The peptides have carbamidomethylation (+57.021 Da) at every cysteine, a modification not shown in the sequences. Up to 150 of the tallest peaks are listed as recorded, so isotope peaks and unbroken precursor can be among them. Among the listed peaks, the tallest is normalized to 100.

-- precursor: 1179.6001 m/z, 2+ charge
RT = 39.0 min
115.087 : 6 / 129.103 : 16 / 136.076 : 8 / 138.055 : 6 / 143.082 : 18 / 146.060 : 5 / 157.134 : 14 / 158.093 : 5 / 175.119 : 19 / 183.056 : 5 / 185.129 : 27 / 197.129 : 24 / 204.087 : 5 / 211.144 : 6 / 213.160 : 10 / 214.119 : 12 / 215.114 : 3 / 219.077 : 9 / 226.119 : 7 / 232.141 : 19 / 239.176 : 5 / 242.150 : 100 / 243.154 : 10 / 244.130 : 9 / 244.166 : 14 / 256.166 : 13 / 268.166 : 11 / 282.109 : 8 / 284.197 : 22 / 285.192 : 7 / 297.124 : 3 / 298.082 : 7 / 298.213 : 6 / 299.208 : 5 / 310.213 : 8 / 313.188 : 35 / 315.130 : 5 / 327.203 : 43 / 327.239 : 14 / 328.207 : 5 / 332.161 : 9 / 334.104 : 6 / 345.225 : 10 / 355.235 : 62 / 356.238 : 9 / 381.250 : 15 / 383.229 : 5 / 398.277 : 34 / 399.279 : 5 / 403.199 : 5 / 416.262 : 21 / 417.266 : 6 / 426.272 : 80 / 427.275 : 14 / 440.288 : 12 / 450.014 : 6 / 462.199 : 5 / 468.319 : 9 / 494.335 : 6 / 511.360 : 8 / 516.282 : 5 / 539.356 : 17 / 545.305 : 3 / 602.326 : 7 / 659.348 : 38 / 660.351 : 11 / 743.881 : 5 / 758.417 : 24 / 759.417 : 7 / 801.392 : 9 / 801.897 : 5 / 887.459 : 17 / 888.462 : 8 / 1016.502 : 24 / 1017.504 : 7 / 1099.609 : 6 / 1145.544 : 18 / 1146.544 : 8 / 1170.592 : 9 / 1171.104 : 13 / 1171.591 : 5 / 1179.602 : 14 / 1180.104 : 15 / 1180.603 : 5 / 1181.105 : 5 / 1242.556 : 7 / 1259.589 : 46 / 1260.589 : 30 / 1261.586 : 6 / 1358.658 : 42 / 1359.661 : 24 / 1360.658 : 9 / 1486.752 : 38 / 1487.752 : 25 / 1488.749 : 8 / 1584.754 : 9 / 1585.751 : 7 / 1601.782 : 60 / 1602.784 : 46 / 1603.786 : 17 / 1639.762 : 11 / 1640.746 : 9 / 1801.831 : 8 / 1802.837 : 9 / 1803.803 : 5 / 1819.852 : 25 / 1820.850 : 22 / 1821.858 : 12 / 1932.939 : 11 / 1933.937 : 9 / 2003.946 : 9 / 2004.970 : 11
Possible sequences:
1) AAVLALW[Dioxidation]DKVNEEEVGGEALGR (highly likely, 90%)
Modified residues: dioxidation on W7
Calculated monoisotopic mass: 2357.1863 Da
Precursor mass error: -0.3 ppm
Explained intensity: 79%
Source protein: Hemoglobin subunit beta (HBB, P02062)
Protein positions: 9-30
Organism: Equus caballus
Precursor neutral mass: 2357.186 Da
Peak identities: y1 +R 175.119; y2 +G 232.141; y3 +L 345.225; y4 +A 416.262; y5 +E 545.305; y6 +G 602.326; y7 +G 659.348; y8 +V 758.417; y9 +E 887.459; y10 +E 1016.502; y11 +E 1145.544; y12 +N 1259.589; y13 +V 1358.658; y14 +K 1486.752; y14++ 743.881; y15 +D 1601.782; y15++ 801.392; y16 +W[Dioxidation] 1819.852; y17 +L 1932.939; b2 +AA 143.082; b3 +V 242.150; b4 +L 355.235; b5 +A 426.272; b6 +L 539.356; b10 1099.609; y1-NH3 158.093; y2-NH3 215.114; y12-NH3 1242.556; y15-NH3 1584.754; y16-H2O 1801.831; a2 115.087; a4 327.239; a5 398.277; a6 511.360; precursor-H2O++ 1170.592; precursor++ 1179.602; int. LA-CO 157.134; int. LA 185.129; int. VL 213.160; int. VN 214.119; int. DK 244.130; int. AVL 284.197; int. LAL 298.213; int. GGEA 315.130; int. LW[Dioxidation] 332.161; int. W[Dioxidation]D 334.104; int. ALW[Dioxidation] 403.199; int. W[Dioxidation]DK 462.199; int. LALW[Dioxidation] 516.282; b3 isotope 243.154; b4 isotope 356.238; a5 isotope 399.279; y4 isotope 417.266; b5 isotope 427.275; y7 isotope 660.351; y8 isotope 759.417; y15++ isotope 801.897; y9 isotope 888.462; y10 isotope 1017.504; y11 isotope 1146.544; precursor-H2O++ isotope 1171.104; precursor++ isotope 1180.104; precursor++ 2nd isotope 1180.603; precursor++ 3rd isotope 1181.105; y12 isotope 1260.589; y12 2nd isotope 1261.586; y13 isotope 1359.661; y13 2nd isotope 1360.658; y14 isotope 1487.752; y14 2nd isotope 1488.749; y15-NH3 isotope 1585.751; y15 isotope 1602.784; y15 2nd isotope 1603.786; y16-H2O isotope 1802.837; y16 isotope 1820.850; y16 2nd isotope 1821.858; y17 isotope 1933.937

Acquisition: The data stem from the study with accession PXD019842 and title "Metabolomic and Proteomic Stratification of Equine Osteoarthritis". Material from Equus caballus was analysed. Sample details: material: synovial fluid; extract: native (no depletion). Cleavage enzyme: trypsin. Mass spectrometer: Q Exactive.